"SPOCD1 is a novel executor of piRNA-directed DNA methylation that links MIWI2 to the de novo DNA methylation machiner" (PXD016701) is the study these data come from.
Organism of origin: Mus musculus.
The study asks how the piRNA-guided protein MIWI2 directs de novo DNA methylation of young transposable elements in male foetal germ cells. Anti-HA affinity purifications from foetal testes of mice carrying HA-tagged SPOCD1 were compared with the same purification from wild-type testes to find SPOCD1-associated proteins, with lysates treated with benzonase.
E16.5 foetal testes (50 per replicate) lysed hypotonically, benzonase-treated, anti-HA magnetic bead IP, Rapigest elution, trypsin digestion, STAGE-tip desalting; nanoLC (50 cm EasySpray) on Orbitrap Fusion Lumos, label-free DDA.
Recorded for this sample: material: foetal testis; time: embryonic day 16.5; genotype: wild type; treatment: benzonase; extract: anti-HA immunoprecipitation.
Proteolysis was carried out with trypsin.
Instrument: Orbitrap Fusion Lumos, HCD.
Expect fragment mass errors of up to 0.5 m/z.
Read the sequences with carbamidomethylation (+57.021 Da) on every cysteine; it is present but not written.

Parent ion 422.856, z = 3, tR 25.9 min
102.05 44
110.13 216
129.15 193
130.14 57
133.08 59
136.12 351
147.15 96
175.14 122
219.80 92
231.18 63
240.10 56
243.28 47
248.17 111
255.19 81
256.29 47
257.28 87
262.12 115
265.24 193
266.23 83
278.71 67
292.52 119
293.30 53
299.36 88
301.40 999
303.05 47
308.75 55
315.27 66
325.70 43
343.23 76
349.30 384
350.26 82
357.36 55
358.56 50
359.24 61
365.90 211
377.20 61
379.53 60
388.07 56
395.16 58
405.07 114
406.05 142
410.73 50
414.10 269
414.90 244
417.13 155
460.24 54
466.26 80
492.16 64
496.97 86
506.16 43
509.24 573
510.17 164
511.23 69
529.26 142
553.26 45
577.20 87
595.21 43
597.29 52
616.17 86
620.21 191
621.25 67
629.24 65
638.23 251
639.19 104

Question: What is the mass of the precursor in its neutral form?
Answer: 1265.546 Da, which is the difference m/z − 1.00728 multiplied by 3.

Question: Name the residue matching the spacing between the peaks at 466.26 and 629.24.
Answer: A difference of 162.98 is observed; it matches tyrosine (Y), residue mass 163.06.

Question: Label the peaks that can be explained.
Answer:
| m/z | ion |
|---|---|
| 175.14 | y1 +R |
| 262.12 | y2 +S |
| 349.30 | y3 +S |
| 509.24 | y4 +C |
| 255.19 | y4++ |
| 638.23 | y5 +E |
| 395.16 | b3 +HKE |
| 466.26 | b4 +A |
| 629.24 | b5 +Y |
| 315.27 | b5++ |
| 248.17 | b2-H2O |
| 417.13 | precursor-H2O+++ |
| 110.13 | immonium H |
| 136.12 | immonium Y |
| 350.26 | y3 iso1 |
| 510.17 | y4 iso1 |
| 639.19 | y5 iso1 |

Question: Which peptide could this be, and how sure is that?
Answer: {"HKEAYECSSR": 0.99}

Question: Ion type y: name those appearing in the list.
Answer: y1, y2, y3, y4 and y5.